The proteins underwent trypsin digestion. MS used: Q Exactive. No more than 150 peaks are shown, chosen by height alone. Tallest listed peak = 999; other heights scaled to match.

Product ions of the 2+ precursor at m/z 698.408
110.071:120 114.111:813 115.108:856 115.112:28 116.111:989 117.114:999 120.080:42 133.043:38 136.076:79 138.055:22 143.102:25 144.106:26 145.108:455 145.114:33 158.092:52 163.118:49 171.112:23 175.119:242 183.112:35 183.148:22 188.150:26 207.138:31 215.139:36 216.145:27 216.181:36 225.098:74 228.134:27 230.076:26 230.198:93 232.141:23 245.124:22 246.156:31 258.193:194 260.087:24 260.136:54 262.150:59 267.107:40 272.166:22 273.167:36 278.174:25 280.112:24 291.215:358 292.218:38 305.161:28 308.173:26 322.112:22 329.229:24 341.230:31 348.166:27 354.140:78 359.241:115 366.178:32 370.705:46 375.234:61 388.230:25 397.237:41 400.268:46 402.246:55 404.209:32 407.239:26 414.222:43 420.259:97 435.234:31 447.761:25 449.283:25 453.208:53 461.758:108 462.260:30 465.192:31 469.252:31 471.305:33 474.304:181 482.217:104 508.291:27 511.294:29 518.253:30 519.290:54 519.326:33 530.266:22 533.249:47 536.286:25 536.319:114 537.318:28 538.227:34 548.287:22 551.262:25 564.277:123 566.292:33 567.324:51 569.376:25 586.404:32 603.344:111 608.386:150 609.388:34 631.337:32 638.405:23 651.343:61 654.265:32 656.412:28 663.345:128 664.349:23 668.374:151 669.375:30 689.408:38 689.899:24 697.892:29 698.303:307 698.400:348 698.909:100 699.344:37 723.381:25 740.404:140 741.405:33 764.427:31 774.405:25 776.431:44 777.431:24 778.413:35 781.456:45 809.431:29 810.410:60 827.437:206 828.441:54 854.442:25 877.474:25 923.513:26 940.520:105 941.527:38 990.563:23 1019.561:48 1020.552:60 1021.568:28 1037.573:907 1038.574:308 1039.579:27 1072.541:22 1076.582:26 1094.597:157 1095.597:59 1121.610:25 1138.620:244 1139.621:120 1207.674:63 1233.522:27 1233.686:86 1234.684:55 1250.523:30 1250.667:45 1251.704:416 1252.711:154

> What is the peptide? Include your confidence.
(+144.10)-LTPLSHEVISR
Probability correct: 99%

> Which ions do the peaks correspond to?
* 175.119 = y1 +R
* 262.150 = y2 +S
* 375.234 = y3 +I
* 474.304 = y4 +V
* 603.344 = y5 +E
* 740.404 = y6 +H
* 370.705 = y6²⁺
* 827.437 = y7 +S
* 414.222 = y7²⁺
* 940.520 = y8 +L
* 1037.573 = y9 +P
* 519.290 = y9²⁺
* 1138.620 = y10 +T
* 258.193 = b1 +(+144.10)-L
* 359.241 = b2 +T
* 569.376 = b4 +PL
* 656.412 = b5 +S
* 397.237 = b6²⁺ +H
* 461.758 = b7²⁺ +E
* 511.294 = b8²⁺ +V
* 158.092 = y1-NH3
* 245.124 = y2-NH3
* 723.381 = y6-NH3
* 809.431 = y7-H2O
* 810.410 = y7-NH3
* 1019.561 = y9-H2O
* 1020.552 = y9-NH3
* 341.230 = b2-H2O
* 638.405 = b5-H2O
* 388.230 = b6-H2O²⁺
* 230.198 = a1
* 689.408 = precursor-H2O²⁺
* 689.899 = precursor-NH3²⁺
* 225.098 = internal SH
* 267.107 = internal HE
* 348.166 = internal HEV-H2O
* 354.140 = internal SHE
* 366.178 = internal HEV
* 435.234 = internal PLSH
* 453.208 = internal SHEV
* 564.277 = internal PLSHE
* 663.345 = internal PLSHEV
* 110.071 = imm. H
* 145.108 = intact tag
* 114.111 = reporter ion
* 115.108 = reporter ion
* 115.112 = reporter ion
* 116.111 = reporter ion
* 117.114 = reporter ion
* 462.260 = b7²⁺ M+1
* 664.349 = internal PLSHEV M+1
* 741.405 = y6 M+1
* 828.441 = y7 M+1
* 941.527 = y8 M+1
* 1038.574 = y9 M+1
* 1039.579 = y9 M+2
* 1139.621 = y10 M+1

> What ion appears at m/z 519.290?
The signal at m/z 519.290 corresponds to y9²⁺, namely the last 9 residues (PLSHEVISR), charge 2+.

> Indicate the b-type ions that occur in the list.
b1, b2, b4, b5, b6, b7 and b8.